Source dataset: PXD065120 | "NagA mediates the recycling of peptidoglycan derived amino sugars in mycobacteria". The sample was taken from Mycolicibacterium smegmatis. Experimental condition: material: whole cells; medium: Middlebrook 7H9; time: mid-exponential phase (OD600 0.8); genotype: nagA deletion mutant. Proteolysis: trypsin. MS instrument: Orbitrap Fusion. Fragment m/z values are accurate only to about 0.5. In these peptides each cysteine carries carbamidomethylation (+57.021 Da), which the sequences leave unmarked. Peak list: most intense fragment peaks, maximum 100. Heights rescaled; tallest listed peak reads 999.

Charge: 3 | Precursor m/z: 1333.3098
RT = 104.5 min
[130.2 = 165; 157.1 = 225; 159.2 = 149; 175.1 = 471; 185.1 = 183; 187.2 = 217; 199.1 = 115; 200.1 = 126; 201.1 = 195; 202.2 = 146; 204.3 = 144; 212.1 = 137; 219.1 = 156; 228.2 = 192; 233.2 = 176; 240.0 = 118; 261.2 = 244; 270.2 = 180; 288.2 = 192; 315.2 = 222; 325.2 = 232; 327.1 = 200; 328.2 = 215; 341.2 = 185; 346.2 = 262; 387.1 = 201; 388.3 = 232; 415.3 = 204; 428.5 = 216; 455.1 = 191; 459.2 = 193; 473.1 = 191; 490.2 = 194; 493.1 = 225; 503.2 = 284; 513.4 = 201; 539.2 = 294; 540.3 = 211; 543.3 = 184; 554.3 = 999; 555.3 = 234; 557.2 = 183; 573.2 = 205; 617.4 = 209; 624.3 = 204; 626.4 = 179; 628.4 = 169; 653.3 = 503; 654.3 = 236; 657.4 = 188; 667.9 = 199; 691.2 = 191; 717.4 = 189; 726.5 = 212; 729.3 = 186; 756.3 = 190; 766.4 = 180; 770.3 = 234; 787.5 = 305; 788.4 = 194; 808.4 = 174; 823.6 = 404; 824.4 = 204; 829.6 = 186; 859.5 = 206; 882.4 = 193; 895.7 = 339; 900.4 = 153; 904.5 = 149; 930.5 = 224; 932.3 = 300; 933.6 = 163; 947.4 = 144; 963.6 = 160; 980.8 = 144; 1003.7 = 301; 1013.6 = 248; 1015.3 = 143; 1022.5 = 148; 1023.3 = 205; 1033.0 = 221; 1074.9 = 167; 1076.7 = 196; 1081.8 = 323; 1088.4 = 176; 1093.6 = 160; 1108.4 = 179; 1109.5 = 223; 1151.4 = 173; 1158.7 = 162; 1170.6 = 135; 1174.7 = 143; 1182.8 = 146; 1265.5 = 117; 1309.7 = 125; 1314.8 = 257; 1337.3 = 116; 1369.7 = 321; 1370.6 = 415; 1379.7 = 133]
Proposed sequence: QESQTGGVLITGDISVEDAQALTEADPYSQAGLVSYER (confidence 90%)
Elemental formula: C170H269N45O66; Calculated mass: 3996.9076 Da; Error: -0.0 ppm; Matched intensity: 27%; Backbone bonds with an ion: 12 of 37; From protein: YCII-related protein (MSMEI_1008, I7G7V1); Position in protein: 42-79; Precursor neutral mass: 3996.908 Da
Matched peaks: y1-18 = 157.1; y1 = 175.1; b3-17 = 328.2; y4 = 554.3; y4+i = 555.3; b5-17 = 557.2; y5 = 653.3; y5+i = 654.3; y6 = 766.4; b8-17 = 770.3; b8 = 787.5; b8+i = 788.4; y7 = 823.6; y7+i = 824.4; b9 = 900.4; b10 = 1013.6; b20(2+) = 1015.3; y9 = 1022.5; y10 = 1109.5; y12 = 1369.7